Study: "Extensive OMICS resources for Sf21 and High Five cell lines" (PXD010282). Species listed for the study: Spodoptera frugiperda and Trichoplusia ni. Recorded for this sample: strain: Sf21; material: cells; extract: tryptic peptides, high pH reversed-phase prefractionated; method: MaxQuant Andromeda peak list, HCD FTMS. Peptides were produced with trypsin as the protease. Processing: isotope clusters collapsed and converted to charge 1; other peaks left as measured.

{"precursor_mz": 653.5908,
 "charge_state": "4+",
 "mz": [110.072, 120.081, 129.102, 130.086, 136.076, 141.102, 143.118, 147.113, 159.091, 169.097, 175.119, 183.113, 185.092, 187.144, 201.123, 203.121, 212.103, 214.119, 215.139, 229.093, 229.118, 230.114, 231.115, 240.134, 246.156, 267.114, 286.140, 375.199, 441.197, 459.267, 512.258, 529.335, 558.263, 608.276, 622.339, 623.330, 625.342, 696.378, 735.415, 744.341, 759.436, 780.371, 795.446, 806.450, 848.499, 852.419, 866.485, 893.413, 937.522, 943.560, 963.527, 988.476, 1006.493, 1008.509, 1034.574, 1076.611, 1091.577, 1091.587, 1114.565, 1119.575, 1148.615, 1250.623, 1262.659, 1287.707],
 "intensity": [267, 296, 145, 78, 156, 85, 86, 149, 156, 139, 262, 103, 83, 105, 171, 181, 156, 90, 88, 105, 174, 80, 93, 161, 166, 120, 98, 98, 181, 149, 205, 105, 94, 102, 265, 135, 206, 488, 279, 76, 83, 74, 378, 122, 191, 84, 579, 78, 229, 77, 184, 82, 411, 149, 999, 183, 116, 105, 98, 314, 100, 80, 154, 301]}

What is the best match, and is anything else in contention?
LDGLLHQDGGIMVNNPAAVALHEAR
Assignment confidence: 99%

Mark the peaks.
110.072 immonium H | 141.102 int. PA-CO | 169.097 int. PA | 175.119 y1 | 201.123 a2 | 203.121 int. MV-CO | 212.103 int. NP | 214.119 int. VN | 229.093 int. NN | 229.118 b2 | 231.115 int. MV | 240.134 int. PAA | 246.156 y2 | 286.140 b3 | 375.199 y3 | 512.258 y4 | 625.342 y5 | 696.378 y6 | 795.446 y7 | 866.485 y8 | 937.522 y9 | 988.476 b10-H2O | 1006.493 b10 | 1034.574 y10 | 1091.587 a11 | 1119.575 b11 | 1148.615 y11 | 1250.623 b12 | 1262.659 y12